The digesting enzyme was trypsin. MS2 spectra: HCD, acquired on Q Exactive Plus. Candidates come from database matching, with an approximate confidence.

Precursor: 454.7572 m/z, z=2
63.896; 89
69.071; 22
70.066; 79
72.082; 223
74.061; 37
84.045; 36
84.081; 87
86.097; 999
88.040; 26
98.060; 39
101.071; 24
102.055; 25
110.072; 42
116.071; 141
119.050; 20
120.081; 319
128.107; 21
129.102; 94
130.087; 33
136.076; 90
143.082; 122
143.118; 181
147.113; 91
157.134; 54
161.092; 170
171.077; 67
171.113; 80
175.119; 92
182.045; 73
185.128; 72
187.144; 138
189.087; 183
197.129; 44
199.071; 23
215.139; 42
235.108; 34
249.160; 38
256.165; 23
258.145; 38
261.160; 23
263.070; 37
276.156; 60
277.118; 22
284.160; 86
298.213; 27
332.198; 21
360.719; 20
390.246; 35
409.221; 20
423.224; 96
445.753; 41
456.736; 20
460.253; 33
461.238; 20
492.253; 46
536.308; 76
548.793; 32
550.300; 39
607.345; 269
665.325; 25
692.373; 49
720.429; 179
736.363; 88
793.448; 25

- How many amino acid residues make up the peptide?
  It has 8 residues.

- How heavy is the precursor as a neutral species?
  907.500 Da, where the mass equals 2 times (m/z − 1.00728).

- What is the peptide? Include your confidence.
  1) STIALFEK: high, 99%

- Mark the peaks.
  147.113: y1, 276.156: y2, 423.224: y3, 536.308: y4, 607.345: y5, 720.429: y6, 360.719: y6^2, 189.087: b2, 129.102: y1-H2O, 130.087: y1-NH3, 258.145: y2-H2O, 171.077: b2-H2O, 284.160: b3-H2O, 161.092: a2, 445.753: precursor-H2O^2, 157.134: internal IA-CO, 185.128: internal IA, 187.144: internal TI-CO, 197.129: internal TI-H2O, 215.139: internal TI, 261.160: internal LF, 277.118: internal FE, 298.213: internal IAL, 332.198: internal ALF, 461.238: internal ALFE, 74.061: T immonium, 84.045: E-H2O immonium, 84.081: K-NH3 immonium, 86.097: L/I immonium, 102.055: E immonium, 120.081: F immonium

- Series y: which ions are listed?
  y1, y2, y3, y4, y5 and y6.